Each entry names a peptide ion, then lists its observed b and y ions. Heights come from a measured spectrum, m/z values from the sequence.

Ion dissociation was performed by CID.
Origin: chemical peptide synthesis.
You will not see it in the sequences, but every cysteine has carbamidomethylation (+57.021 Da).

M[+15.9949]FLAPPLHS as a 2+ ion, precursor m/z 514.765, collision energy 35
- 243.11;20 (y2)
- 275.65;10 (y5^2+)
- 295.11;410 (b2)
- 408.20;689 (b3)
- 453.25;60 (y4)
- 462.24;110 (b8^2+)
- 479.23;679 (b4)
- 550.30;999 (y5)
- 576.29;20 (b5)
- 621.34;669 (y6)
- 734.42;330 (y7)
- 786.42;40 (b7)
- 881.49;20 (y8)

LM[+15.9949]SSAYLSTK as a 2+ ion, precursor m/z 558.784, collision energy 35
- 248.16;14 (y2)
- 261.13;178 (b2)
- 335.19;96 (y3)
- 348.16;55 (b3)
- 435.19;14 (b4)
- 448.28;55 (y4)
- 502.24;110 (y9^2+)
- 506.23;27 (b5)
- 611.34;96 (y5)
- 669.29;27 (b6)
- 682.38;82 (y6)
- 769.41;137 (y7)
- 782.38;27 (b7)
- 856.44;999 (y8)
- 970.46;27 (b9)
- 1003.48;27 (y9)

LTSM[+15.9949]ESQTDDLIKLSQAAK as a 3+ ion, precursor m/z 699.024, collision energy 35
- 215.14;30 (b2)
- 373.23;20 (y7^2+)
- 429.77;20 (y8^2+)
- 449.21;10 (b4)
- 486.32;40 (y9^2+)
- 504.28;30 (y5)
- 543.83;70 (y10^2+)
- 578.25;30 (b5)
- 601.34;60 (y11^2+)
- 617.36;60 (y6)
- 651.87;130 (y12^2+)
- 665.28;60 (b6)
- 715.90;40 (y13^2+)
- 745.46;50 (y7)
- 759.41;440 (y14^2+)
- 793.34;20 (b7)
- 796.40;20 (b14^2+)
- 823.93;440 (y15^2+)
- 858.54;20 (y8)
- 897.45;180 (y16^2+)
- 939.46;20 (b17^2+)
- 940.97;999 (y17^2+)
- 971.62;10 (y9)
- 974.98;20 (b18^2+)
- 991.49;140 (y18^2+)
- 1009.41;10 (b9)
- 1086.65;10 (y10)
- 1124.44;20 (b10)

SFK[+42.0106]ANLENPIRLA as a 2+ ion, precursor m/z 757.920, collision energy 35
- 342.21;10 (y6^2+)
- 359.24;240 (y3)
- 405.21;90 (b3)
- 416.71;10 (b7^2+)
- 472.32;30 (y4)
- 476.25;40 (b4)
- 555.82;20 (y10^2+)
- 569.38;549 (y5)
- 578.80;10 (b10^2+)
- 590.29;20 (b5)
- 640.87;180 (y11^2+)
- 656.85;999 (b11^2+)
- 683.42;230 (y6)
- 703.38;130 (b6)
- 713.40;450 (b12^2+)
- 714.40;60 (y12^2+)
- 812.46;160 (y7)
- 832.42;90 (b7)
- 925.55;60 (y8)
- 946.46;180 (b8)
- 1039.59;130 (y9)
- 1043.52;20 (b9)
- 1110.63;180 (y10)
- 1156.60;190 (b10)
- 1280.73;10 (y11)
- 1312.70;70 (b11)

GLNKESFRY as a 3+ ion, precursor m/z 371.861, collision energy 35
- 171.11;100 (b2)
- 243.13;10 (y3^2+)
- 271.65;30 (b5^2+)
- 286.64;20 (y4^2+)
- 315.17;20 (b6^2+)
- 338.18;10 (y2)
- 415.21;20 (y6^2+)
- 466.75;10 (b8^2+)
- 472.24;999 (y7^2+)
- 485.25;40 (y3)
- 572.28;40 (y4)